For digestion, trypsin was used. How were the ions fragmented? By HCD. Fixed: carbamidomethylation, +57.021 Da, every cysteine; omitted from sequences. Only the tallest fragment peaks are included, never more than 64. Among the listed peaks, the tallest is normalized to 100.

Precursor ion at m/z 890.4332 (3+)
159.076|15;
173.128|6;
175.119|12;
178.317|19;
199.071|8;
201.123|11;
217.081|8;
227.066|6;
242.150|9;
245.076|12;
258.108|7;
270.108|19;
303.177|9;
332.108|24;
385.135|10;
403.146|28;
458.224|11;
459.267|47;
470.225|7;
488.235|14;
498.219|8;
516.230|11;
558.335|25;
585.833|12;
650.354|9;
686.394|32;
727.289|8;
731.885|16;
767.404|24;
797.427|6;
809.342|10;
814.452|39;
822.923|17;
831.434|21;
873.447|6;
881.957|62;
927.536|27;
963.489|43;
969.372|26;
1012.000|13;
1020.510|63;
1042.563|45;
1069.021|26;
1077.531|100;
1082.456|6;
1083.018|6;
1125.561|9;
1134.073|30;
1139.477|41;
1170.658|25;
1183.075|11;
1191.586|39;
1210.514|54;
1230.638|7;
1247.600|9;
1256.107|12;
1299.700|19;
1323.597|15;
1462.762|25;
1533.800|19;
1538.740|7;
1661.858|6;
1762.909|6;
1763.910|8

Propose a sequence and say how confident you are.
ASEDLNNYTQAYEKDLQQVGVQR
Match probability: 99%

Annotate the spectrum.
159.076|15 [b2];
173.128|6 [?];
175.119|12 [y1];
178.317|19 [?];
199.071|8 [internal SE-18];
201.123|11 [?];
217.081|8 [internal SE];
227.066|6 [internal ED-18];
242.150|9 [internal LQ];
245.076|12 [internal ED];
258.108|7 [?];
270.108|19 [b3-18];
303.177|9 [y2];
332.108|24 [internal SED];
385.135|10 [b4-18];
403.146|28 [b4];
458.224|11 [?];
459.267|47 [y4];
470.225|7 [?];
488.235|14 [a5];
498.219|8 [b5-18];
516.230|11 [b5];
558.335|25 [y5];
585.833|12 [y10^2];
650.354|9 [y11^2];
686.394|32 [y6];
727.289|8 [b7-17];
731.885|16 [y12^2];
767.404|24 [y13^2];
797.427|6 [y7-17];
809.342|10 [?];
814.452|39 [y7];
822.923|17 [y14-17^2];
831.434|21 [y14^2];
873.447|6 [y15-17^2];
881.957|62 [y15^2];
927.536|27 [y8];
963.489|43 [y16^2];
969.372|26 [?];
1012.000|13 [y17-17^2];
1020.510|63 [y17^2];
1042.563|45 [y9];
1069.021|26 [y18-17^2];
1077.531|100 [y18^2];
1082.456|6 [?];
1083.018|6 [?];
1125.561|9 [y19-17^2];
1134.073|30 [y19^2];
1139.477|41 [?];
1170.658|25 [y10];
1183.075|11 [y20-17^2];
1191.586|39 [y20^2];
1210.514|54 [?];
1230.638|7 [?];
1247.600|9 [y21-17^2];
1256.107|12 [y21^2];
1299.700|19 [y11];
1323.597|15 [?];
1462.762|25 [y12];
1533.800|19 [y13];
1538.740|7 [?];
1661.858|6 [y14];
1762.909|6 [y15];
1763.910|8 [y15 isotope]

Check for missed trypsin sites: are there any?
1 skipped, after K14.